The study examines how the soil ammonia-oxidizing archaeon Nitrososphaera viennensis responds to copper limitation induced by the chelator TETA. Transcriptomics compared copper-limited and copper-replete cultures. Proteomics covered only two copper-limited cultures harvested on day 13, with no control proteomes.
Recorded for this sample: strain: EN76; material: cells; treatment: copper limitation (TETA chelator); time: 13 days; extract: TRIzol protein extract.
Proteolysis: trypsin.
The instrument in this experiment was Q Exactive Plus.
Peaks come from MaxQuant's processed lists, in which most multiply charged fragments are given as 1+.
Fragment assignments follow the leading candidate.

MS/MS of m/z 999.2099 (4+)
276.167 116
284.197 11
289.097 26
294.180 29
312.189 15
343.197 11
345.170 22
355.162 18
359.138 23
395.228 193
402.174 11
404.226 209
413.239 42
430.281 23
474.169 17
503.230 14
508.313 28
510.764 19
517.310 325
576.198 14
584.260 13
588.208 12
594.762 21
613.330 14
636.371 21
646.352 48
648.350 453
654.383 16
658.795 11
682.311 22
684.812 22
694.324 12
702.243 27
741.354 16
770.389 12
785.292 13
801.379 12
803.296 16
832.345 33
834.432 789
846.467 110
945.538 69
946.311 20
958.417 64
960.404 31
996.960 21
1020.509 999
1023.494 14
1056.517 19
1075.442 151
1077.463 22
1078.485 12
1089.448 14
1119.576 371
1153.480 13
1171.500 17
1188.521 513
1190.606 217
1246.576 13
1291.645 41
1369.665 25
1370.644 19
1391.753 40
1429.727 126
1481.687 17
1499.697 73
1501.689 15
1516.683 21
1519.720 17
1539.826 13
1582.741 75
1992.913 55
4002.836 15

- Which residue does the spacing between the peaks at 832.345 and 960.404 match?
  The gap amounts to 128.059; the matching residue is glutamine (Q) at residue mass 128.059.

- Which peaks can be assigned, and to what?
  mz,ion
276.167,y2
289.097,int QC(cam)
294.180,int LPT-H2O
312.189,int LPT
343.197,int TIQ
359.138,int C(cam)PT
404.226,y3
413.239,int PTIT
474.169,int PTC(cam)D
503.230,int TIQC(cam)
510.764,y7(2+)
517.310,y4
576.198,b5
588.208,int PTC(cam)DN
594.762,b10(2+)
648.350,y5
654.383,int PTITIQ
684.812,b12-H2O(2+)
741.354,b13-H2O(2+)
832.345,b7
834.432,y6
960.404,b8
996.960,y16(2+)
1020.509,y7
1075.442,b9
1119.576,y8
1171.500,b10-NH3
1188.521,b10
1190.606,y9
1291.645,y10
1481.687,b13-H2O
1499.697,b13
1519.720,y12
1582.741,b14-H2O
1992.913,y16

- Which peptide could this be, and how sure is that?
  VMDDDKQQDLPTITIQC(cam)PTC(cam)DNNTAVWWMLQTR (prob. 99%)